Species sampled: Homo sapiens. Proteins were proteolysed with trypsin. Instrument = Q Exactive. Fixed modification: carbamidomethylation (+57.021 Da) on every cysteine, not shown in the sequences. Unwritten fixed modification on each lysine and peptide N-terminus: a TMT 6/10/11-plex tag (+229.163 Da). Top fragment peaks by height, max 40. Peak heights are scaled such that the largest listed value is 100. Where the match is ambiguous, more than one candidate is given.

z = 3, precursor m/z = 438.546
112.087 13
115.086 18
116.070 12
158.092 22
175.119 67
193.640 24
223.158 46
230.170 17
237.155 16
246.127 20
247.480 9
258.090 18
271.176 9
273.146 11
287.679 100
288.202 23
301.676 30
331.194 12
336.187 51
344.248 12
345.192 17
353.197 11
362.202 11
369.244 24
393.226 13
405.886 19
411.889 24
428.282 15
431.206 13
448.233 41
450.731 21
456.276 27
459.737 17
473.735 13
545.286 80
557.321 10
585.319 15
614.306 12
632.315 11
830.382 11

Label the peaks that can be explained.
Imm-R-NH3 (112.087) | y1-NH3 (158.092) | y1 (175.119) | b1++ (193.640) | intact tag (230.170) | b2++ (237.155) | int. PC (258.090) | y2-NH3 (271.176) | y4++ (273.146) | y2 (288.202) | b3++ (301.676) | b4-H3PO4++ (336.187) | prec-H3PO4+++ (405.886) | y3-NH3 (431.206) | y3 (448.233) | b2-NH3 (456.276) | y4 (545.286) | b3-NH3 (585.319) | y5-H3PO4 (614.306) | y7-H3PO4 (830.382)

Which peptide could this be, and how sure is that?
- RSES[Phospho]PCLR (confidence 99%)

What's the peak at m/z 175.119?
At m/z 175.119: y1, corresponding to the last residue (R), charge 1+.